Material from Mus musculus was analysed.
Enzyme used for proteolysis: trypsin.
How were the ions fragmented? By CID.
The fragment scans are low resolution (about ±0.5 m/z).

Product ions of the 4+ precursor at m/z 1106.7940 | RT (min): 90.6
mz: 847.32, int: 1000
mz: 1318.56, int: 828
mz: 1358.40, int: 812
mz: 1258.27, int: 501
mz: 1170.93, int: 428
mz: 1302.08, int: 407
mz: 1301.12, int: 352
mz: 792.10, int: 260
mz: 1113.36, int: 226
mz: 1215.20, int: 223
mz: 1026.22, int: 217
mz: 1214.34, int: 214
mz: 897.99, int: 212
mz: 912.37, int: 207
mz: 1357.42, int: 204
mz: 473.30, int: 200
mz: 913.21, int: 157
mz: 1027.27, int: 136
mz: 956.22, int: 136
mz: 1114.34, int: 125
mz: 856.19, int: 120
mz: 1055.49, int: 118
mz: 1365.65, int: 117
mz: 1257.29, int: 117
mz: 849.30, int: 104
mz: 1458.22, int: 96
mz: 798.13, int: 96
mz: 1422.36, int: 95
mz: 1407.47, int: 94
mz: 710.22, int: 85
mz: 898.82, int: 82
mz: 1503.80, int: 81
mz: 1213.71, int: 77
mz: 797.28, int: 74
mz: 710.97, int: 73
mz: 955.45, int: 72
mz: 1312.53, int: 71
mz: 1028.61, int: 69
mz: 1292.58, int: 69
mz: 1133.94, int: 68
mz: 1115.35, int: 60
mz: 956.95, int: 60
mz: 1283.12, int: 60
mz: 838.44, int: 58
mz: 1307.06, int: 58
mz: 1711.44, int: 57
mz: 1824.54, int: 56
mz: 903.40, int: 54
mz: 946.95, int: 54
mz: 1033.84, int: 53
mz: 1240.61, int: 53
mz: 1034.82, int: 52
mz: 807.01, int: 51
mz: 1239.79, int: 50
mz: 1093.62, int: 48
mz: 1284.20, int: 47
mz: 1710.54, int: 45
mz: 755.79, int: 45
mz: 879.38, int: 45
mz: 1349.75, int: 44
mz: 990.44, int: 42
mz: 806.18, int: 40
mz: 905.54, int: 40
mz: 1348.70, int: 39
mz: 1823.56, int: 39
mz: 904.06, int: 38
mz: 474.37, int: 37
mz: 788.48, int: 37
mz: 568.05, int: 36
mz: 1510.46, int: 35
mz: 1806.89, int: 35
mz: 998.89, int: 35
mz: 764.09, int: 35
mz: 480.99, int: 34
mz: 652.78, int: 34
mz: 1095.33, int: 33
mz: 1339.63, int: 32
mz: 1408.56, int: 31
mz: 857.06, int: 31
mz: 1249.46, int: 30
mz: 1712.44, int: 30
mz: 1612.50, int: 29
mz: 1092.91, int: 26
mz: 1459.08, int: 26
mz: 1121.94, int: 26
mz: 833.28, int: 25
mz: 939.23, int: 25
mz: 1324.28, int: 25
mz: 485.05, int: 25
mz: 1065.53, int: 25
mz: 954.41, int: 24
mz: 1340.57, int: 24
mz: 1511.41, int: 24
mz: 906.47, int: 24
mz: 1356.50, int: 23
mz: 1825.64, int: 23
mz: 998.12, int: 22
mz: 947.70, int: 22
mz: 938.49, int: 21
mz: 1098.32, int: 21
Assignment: [+229.1629]-INC[+57.0215]FDFSPNGETVISSSDDDSIVLYDC[+57.0215]QEGK[+229.1629]PK[+229.1629] (prob. 99%)
Precursor mass error: +0.6 ppm
Backbone bonds with an ion: 15 of 32
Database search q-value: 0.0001
Residues whose order the peaks leave open: I1-D5, P8-E11, D20-I22, V23-L24, D26-K31, P32-K33
What each peak is:
1170.93,y16++
1301.12,y19++
792.10,y9++
1113.36,b7+
1026.22,b6+
1214.34,y17++
897.99,y11++
912.37,b14++
1357.42,y20++
473.30,y2+
1027.27,b6+ isotope
1114.34,b7+ isotope
1055.49,y14++
1257.29,y18++
1458.22,y22++
1407.47,y21++
710.22,y8++
1711.44,b13+ isotope
1710.54,b13+
879.38,b5+
474.37,y2+ isotope
1510.46,b11+
1511.41,b11+ isotope